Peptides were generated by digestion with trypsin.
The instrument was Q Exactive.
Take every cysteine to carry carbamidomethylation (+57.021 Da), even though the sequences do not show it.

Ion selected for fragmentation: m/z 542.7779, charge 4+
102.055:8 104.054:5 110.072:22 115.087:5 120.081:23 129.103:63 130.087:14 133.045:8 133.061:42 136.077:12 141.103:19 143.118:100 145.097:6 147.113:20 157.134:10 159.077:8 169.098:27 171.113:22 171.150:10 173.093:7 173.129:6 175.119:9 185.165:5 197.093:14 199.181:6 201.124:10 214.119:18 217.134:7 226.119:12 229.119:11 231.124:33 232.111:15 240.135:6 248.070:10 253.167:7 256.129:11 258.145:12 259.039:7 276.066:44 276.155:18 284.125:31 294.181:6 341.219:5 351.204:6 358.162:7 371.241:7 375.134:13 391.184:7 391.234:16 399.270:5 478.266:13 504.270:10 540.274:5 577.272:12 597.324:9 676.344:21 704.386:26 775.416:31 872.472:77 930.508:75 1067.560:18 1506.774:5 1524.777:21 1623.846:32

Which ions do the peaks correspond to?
[(147.113, "y1"), (294.181, "y2"), (391.234, "y3"), (478.266, "y4"), (930.508, "y8"), (1067.560, "y9"), (1524.777, "y13"), (1623.846, "y14"), (171.113, "b2"), (129.103, "y1-H2O"), (130.087, "y1-NH3"), (231.124, "y4-NH3^2"), (1506.774, "y13-H2O"), (143.118, "a2"), (258.145, "a3"), (358.162, "int. VEE"), (375.134, "int. VDC"), (540.274, "int. PQVQS"), (102.055, "imm. E"), (110.072, "imm. H"), (120.081, "imm. F"), (133.045, "imm. C(cam)")]

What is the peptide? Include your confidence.
AVDCVVEEAKHPQVQSPFK
Match confidence: confident
Likely also present: VNPASIIDEK (2+), giving b2 214.119, y2 276.155, y3 391.184, y4 504.270, y6 704.386, y7 775.416, y8 872.472